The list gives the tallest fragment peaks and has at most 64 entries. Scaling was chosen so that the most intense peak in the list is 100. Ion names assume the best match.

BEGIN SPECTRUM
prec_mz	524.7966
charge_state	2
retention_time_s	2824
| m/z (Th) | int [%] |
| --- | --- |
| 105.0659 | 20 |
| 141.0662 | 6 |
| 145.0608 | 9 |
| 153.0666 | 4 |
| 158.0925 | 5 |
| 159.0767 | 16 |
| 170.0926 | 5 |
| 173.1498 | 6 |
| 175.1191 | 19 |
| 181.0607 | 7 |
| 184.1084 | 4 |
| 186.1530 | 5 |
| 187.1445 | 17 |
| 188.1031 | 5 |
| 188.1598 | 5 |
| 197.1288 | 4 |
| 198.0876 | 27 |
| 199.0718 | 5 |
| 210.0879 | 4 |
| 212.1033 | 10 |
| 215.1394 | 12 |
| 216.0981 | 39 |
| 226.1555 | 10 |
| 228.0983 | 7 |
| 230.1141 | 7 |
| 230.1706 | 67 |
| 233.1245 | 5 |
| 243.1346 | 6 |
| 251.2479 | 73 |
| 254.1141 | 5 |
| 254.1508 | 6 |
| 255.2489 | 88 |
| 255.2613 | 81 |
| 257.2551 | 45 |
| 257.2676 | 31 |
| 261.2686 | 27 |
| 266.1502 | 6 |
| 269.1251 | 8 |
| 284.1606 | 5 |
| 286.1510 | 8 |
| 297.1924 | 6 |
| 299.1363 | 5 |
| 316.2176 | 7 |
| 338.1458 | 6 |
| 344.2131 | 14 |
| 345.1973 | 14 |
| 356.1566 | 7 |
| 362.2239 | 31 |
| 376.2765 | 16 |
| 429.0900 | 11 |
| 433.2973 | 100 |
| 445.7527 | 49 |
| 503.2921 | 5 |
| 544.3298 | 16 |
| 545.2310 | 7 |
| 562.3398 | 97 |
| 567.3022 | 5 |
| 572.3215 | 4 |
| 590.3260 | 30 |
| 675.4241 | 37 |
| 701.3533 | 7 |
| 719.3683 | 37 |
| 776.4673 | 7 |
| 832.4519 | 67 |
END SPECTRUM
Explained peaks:
ion	m/z
y1 +K[+229.1629]	376.28
y2 +G	433.30
y3 +E	562.34
y4 +L	675.42
y5 +T	776.47
b2 +GS	145.06
b3 +A	216.10
y3-H2O	544.33
b3-H2O	198.09
b5-H2O	356.16
a3	188.10
internal AGT-H2O	212.10
internal AGT	230.11
whole tag	230.17
Top hit: GSAGTLEGK[+229.1629] - 99%
PTMs: a TMT 6/10/11-plex tag on K9 | Formula: C41[13C]4H78N11[15N]O16 | Monoisotopic mass: 1047.5763 Da | Precursor error: +2.2 ppm | Share of listed intensity explained: 34% | From protein: Alcohol dehydrogenase 1-like (A0A3Q2GMJ4) | Protein positions: 116-124 | Residues whose order the peaks leave open: G1-S2

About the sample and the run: Organism(s): Cyprinodon variegatus. Conditions of this sample: run type: fraction series; material: liver; sex: male; TMT mix: 5 ethinyl estradiol 100 ng/L pools and 5 solvent control (DMSO) pools; time: 7 days exposure. The digest was prepared with trypsin. The peptides were measured on LTQ Orbitrap Elite.